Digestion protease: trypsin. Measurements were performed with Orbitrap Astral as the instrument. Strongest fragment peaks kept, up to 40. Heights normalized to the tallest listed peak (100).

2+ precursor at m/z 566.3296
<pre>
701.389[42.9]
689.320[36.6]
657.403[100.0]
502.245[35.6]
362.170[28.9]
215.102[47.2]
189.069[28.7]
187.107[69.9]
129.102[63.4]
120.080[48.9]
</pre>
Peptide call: DVFLPTVGKR [90%]
Modifications: none; Chemical formula: C52H86N14O14; Calculated monoisotopic mass: 1130.6448 Da; Precursor error: -0.1 ppm; Matched intensity: 59%; Bonds covered: 3 of 9; Observed mass: 1130.645 Da; Residues the ladder does not order: D1-V2, P5-R10
Peak labels:
657.40 y6
187.11 a2
120.08 F immonium
215.10 b2
362.17 b3